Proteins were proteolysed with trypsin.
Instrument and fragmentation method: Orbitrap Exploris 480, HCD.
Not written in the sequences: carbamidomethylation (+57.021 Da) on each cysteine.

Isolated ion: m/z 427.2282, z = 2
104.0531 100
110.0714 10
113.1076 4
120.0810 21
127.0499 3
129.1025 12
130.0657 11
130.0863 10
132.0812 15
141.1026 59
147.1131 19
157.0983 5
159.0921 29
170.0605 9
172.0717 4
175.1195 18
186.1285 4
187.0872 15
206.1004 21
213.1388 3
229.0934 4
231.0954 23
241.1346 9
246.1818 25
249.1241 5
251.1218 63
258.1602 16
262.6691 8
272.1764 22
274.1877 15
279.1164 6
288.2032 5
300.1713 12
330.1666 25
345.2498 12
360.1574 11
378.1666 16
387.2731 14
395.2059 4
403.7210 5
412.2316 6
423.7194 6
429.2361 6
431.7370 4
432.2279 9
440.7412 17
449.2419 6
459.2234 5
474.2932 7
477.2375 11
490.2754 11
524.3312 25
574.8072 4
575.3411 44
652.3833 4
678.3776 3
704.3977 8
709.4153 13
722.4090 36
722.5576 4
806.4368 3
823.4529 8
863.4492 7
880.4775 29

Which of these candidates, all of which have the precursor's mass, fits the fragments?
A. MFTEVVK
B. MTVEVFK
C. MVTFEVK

Choice A, MFTEVVK. b and y ions with a match: 7 for A, 2 for B and 3 for C.

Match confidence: 0.99
Fragment assignments: y1 = 147.1131, y2 = 246.1818, y3 = 345.2498, y4 = 474.2932, y5 = 575.3411, y6 = 722.4090, b2 = 279.1164, y1-H2O = 129.1025, y1-NH3 = 130.0863, y6-H2O = 704.3977, a2 = 251.1218, TEV internal = 330.1666, FTE-H2O internal = 360.1574, FTE internal = 378.1666, TEVV internal = 429.2361, FTEV internal = 477.2375, M immonium = 104.0531, F immonium = 120.0810
Likely co-fragmented peptide: LWVGNGQHIVR/3 at m/z 426.91, with y1 = 175.1195, y2 = 274.1877, b2 = 300.1713, y3 = 387.2731, y4 = 524.3312, y6 = 709.4153, y7 = 823.4529, y8 = 880.4775